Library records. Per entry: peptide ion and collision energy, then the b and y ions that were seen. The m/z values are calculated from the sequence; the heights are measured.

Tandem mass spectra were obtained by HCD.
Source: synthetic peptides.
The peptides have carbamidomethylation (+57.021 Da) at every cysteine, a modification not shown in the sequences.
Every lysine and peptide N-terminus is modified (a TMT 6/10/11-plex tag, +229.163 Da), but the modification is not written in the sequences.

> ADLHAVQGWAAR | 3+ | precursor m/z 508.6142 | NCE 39
(858.458) 17 = y8 / (787.421) 17 = y7 / (737.414) 3 = b5 / (688.353) 26 = y6 / (666.377) 8 = b4 / (560.294) 25 = y5 / (529.318) 100 = b3 / (511.285) 2 = b8^2+
(503.272) 6 = y4 / (498.262) 2 = y9^2+ / (482.774) 2 = b7^2+ / (418.745) 3 = b6^2+ / (416.234) 92 = b2 / (369.211) 29 = b5^2+ / (333.692) 92 = b4^2+ / (317.193) 7 = y3
(301.207) 4 = b1 / (246.156) 4 = y2 / (175.119) 18 = y1

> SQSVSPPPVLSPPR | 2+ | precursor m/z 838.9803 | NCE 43
(1360.758) 3 = y13 / (1232.700) 8 = y12 / (1145.668) 8 = y11 / (1108.620) 4 = b9 / (1046.599) 20 = y10 / (959.567) 45 = y9 / (912.499) 2 = b7 / (862.515) 19 = y8
(815.446) 6 = b6 / (765.462) 14 = y7 / (718.393) 63 = b5 / (668.409) 3 = y6 / (631.361) 51 = b4 / (573.338) 15 = y11^2+ / (569.341) 11 = y5 / (532.293) 100 = b3
(456.257) 26 = y4 / (445.261) 61 = b2 / (431.761) 3 = y8^2+ / (369.224) 62 = y3 / (317.202) 58 = b1 / (272.172) 10 = y2 / (175.119) 45 = y1

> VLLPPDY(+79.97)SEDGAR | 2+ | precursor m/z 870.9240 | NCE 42
(1299.525) 2 = y11 / (1186.441) 14 = y10 / (1089.388) 7 = y9 / (992.336) 3 = y8 / (877.309) 14 = y7 / (864.539) 3 = b6 / (634.279) 4 = y6 / (593.724) 2 = y10^2+
(555.407) 34 = b3 / (547.247) 2 = y5 / (545.198) 3 = y9^2+ / (442.323) 100 = b2 / (418.204) 13 = y4 / (329.239) 89 = b1 / (303.178) 83 = y3 / (246.156) 4 = y2
(175.119) 30 = y1

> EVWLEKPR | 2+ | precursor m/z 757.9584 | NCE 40
(1156.704) 20 = y7 / (1057.636) 19 = y6 / (886.487) 19 = b5 / (871.556) 15 = y5 / (758.472) 36 = y4 / (757.445) 25 = b4 / (644.361) 36 = b3 / (629.430) 23 = y3
(622.376) 5 = b6^2+ / (458.281) 53 = b2 / (359.213) 100 = b1 / (272.172) 34 = y2 / (175.119) 19 = y1